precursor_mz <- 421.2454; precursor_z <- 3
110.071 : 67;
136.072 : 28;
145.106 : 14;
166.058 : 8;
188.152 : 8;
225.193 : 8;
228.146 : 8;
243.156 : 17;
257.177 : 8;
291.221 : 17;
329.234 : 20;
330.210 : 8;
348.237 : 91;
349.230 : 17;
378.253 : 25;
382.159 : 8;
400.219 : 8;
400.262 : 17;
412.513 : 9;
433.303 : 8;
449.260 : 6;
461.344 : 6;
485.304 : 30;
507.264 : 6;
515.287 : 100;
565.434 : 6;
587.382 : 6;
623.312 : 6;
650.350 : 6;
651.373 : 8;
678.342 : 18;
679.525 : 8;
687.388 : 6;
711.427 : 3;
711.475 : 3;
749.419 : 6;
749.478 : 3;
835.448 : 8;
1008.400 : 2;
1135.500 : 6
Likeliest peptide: [iTRAQ4plex]-ALADYVHGK[iTRAQ4plex]
Assignment confidence: 95%
Alternative assignments: nothing close
Monoisotopic mass: 1260.7070 Da | Precursor error: +5.8 ppm | Intensity explained: 58% | Bonds covered: 6 of 8 | Species: Corchorus olitorius | Precursor neutral mass: 1260.714 Da
Identified fragments:
- 291.221: y1
- 348.237: y2
- 485.304: y3
- 243.156: y3(2+)
- 329.234: b2
- 400.262: b3
- 515.287: b4
- 188.152: a1
- 110.071: Imm-H

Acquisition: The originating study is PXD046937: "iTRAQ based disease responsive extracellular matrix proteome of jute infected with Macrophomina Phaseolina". The sample was obtained from Corchorus olitorius. The study asks how the extracellular matrix (cell wall) proteome of jute seedlings changes over time after infection with the stem rot fungus Macrophomina phaseolina. An uninfected control and samples taken at 24, 48 and 96 hours post infection were labelled with iTRAQ 4-plex, pooled, split by SCX into eight fractions and analysed by LC-MS/MS, with four biological replicates described. Recorded for this sample: run type: fraction series; material: seedling extracellular matrix; extract: CaCl2-extracted cell wall proteins; itraq mix: uninfected control (114), Macrophomina phaseolina infected 24 h (115), 48 h (116), 96 h (117); fraction: SCX fraction 3. Peptides were generated by digestion with trypsin. The peptides were measured on TripleTOF 6600.